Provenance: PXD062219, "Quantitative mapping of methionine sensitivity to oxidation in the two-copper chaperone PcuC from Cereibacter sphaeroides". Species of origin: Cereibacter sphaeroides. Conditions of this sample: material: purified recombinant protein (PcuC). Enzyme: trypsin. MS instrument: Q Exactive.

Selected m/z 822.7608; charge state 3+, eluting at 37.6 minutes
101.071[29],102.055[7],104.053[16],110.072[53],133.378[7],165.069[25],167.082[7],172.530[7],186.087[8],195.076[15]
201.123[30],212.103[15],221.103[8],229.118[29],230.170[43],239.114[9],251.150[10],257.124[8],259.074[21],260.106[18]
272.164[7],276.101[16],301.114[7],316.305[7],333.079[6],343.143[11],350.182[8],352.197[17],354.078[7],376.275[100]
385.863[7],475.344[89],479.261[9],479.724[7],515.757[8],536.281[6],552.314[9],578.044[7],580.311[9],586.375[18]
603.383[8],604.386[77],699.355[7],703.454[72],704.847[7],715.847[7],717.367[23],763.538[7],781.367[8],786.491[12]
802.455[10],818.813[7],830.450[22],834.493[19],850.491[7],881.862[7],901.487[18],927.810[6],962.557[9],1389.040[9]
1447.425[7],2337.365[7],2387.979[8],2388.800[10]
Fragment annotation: y1 +K(+229.16) at 376.275 | y2 +V at 475.344 | y3 +E at 604.386 | y4 +V at 703.454 | y5 +M at 834.493 | y6 +Q at 962.557 | b2 +VE at 229.118 | b4 +LH at 479.261 | b5 +T at 580.311 | b6 +H at 717.367 | b7 +L at 830.450 | b8 +A at 901.487 | y3-18 at 586.375 | b6-18 at 699.355 | b6-18^2 at 350.182 | a2 at 201.123 | a5 at 552.314 | a7 at 802.455 | int GQ at 186.087 | int HT-18 at 221.103 | int HT at 239.114 | int LH at 251.150 | int AGQ at 257.124 | int QM at 260.106 | int M(+15.99)Q at 276.101 | int GQD at 301.114 | int LHT at 352.197 | immonium Q at 101.071 | immonium E at 102.055 | immonium M at 104.053 | immonium H at 110.072 | tag ion at 230.170
Proposed sequence: VELHTHLAGQDGVM(+15.99)QMVEVK(+229.16)
Match probability: 0.98
PTMs: oxidation on M14 and a TMT 6/10/11-plex tag on K20 | Elemental formula: C103[13C]4H177N28[15N]O33S2 | Monoisotopic mass: 2465.2610 Da | Source protein: Copper chaperone PCu(A)C (RSP_2017, Q3J4W6) | Taxon: Cereibacter sphaeroides | Precursor neutral mass: 2465.261 Da | Residues whose order the peaks leave open: V1-E2, L3-H4, G9-M14